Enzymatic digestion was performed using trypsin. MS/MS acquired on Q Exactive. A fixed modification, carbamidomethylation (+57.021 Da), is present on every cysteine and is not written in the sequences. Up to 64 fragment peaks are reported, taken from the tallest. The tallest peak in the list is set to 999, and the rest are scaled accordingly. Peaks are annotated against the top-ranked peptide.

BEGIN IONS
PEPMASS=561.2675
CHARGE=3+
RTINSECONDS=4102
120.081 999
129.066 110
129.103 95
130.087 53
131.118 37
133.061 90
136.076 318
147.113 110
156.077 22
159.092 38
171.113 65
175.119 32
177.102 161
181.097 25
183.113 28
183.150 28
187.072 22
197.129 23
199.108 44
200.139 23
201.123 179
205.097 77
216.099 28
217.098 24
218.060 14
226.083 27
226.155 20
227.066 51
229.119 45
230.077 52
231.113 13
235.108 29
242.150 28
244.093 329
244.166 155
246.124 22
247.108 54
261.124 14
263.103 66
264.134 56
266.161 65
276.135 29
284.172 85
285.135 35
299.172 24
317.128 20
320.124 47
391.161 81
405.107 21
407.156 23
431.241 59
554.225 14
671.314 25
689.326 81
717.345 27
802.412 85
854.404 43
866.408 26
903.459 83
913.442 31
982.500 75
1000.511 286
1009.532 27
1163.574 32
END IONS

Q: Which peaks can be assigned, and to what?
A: 147.113: y_1 +K, 284.172: y_2 +H, 431.241: y_3 +F, 689.326: y_5 +EQ[Deamidated], 802.412: y_6 +L, 903.459: y_7 +T, 1000.511: y_8 +P, 1163.574: y_9 +Y, 129.066: b_2 +AG, 276.135: b_3 +F, 391.161: b_4 +D, 129.103: y_1-H2O, 130.087: y_1-NH3, 266.161: y_2-H2O, 671.314: y_5-H2O, 982.500: y_8-H2O, 171.113: internal-PT-CO, 177.102: internal-GF-CO, 181.097: internal-PT-H2O, 199.108: internal-PT, 205.097: internal-GF, 216.099: internal-DQ-CO, 235.108: internal-FD-CO, 244.093: internal-DQ, 261.124: internal-YP, 263.103: internal-FD, 285.135: internal-FH, 320.124: internal-GFD, 407.156: internal-DQY, 554.225: internal-FDQY, 717.345: internal-PTLEQ[Deamidated]F, 120.081: imm(F), 136.076: imm(Y)

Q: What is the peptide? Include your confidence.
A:
1. AGFDQYPTLEQ[Deamidated]FHK [confident]

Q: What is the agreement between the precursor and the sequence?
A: The m/z calculates to 561.2667, so the error is +1.4 ppm.

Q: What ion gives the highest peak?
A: The peak at m/z 120.081 is imm(F): the immonium ion of phenylalanine.